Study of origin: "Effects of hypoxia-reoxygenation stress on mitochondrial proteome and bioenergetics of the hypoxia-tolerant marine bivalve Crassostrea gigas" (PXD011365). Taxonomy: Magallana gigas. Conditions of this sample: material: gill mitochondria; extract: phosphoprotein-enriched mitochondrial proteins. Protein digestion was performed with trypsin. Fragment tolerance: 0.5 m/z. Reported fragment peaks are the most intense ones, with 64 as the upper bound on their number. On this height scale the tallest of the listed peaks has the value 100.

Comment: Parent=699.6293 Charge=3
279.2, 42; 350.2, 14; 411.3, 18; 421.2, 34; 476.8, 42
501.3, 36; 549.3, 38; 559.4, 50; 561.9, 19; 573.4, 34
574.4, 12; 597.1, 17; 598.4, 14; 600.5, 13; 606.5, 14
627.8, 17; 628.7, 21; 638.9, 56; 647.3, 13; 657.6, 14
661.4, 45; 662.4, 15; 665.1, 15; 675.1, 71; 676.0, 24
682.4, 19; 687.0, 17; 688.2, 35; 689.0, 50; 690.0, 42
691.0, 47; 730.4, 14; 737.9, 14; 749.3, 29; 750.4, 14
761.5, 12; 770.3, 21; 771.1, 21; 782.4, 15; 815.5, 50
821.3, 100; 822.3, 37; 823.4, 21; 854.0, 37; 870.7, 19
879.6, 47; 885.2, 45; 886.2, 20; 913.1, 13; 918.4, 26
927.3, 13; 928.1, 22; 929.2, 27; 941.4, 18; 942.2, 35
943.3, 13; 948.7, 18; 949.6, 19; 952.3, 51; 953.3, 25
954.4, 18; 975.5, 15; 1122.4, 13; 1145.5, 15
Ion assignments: y(4) 501.3, y(5) 661.4, y(6) 821.3, y(6)²⁺ 411.3, y(7) 952.3, y(7)²⁺ 476.8, y(9) 1122.4, y(9)²⁺ 561.9, y(11)²⁺ 675.1, y(14)²⁺ 885.2, b(6) 749.3, b(8) 975.5, b(10) 1145.5, b(10)²⁺ 573.4, b(11)²⁺ 638.9, b(15)²⁺ 927.3, b(15)-H2O²⁺ 918.4, y(5) M+1 662.4, b(6) M+1 750.4, y(6) M+1 822.3, y(7) M+1 953.3
Top candidate: AEKPYC[+57.0215]PEGLMC[+57.0215]C[+57.0215]PC[+57.0215]PK
Certainty: 0.99
Mods: carbamidomethylation on C6, carbamidomethylation on C12, carbamidomethylation on C13 and carbamidomethylation on C15; Precursor error: +0.1 ppm; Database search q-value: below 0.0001; Neutral mass: 2095.866 Da